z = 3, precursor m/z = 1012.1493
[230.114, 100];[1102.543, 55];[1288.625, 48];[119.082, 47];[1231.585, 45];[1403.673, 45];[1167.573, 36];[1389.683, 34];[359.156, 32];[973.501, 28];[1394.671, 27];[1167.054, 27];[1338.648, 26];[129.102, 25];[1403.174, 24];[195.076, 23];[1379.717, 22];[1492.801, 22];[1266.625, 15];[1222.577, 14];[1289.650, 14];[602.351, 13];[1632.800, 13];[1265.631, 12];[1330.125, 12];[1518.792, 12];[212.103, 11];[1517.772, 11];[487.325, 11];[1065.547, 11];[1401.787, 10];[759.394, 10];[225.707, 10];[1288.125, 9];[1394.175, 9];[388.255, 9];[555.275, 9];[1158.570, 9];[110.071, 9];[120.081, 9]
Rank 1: TQETLEEGC[Carbamidomethyl]QLIDKTWESFHDVQLK
Certainty: 99%
Could also be: none
Mods: carbamidomethylation on C9
Precursor mass error: -4.2 ppm
Bonds covered: 14 of 24
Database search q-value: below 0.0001
Protein match: Succinate dehydrogenase [ubiquinone] flavoprotein subunit, mitochondrial (LOC101256641, A0A3Q7F7G5)
Position in protein: 513-537
Taxon: Solanum lycopersicum
Stretches of unproven order: T1-Q2, E7-I12, S18-H20, Q23-K25
Marked peaks:
110.071 → imm H
120.081 → imm F
129.102 → y1-H2O
212.103 → b2-H2O
230.114 → b2
359.156 → b3
388.255 → y3
487.325 → y4
555.275 → b5-H2O
602.351 → y5
759.394 → y12 2+
973.501 → y8
1102.543 → y9
1167.054 → y19 2+
1222.577 → y20-H2O 2+
1231.585 → y20 2+
1288.125 → y21 2+
1288.625 → y10
1330.125 → y22-NH3 2+
1338.648 → y22 2+
1389.683 → y11
1394.175 → y23-H2O 2+
1394.671 → y23-NH3 2+
1403.174 → y23 2+
1403.673 → y23 2+ 13C
1517.772 → y12
1632.800 → y13

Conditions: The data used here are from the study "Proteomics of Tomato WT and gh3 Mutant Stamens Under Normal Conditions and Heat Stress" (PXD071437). The sample originates from Solanum lycopersicum. Sample details: strain: Micro-Tom; material: stamens from 10 mm floral buds. Digestion protease: trypsin. Mass spectrometer used: Q Exactive.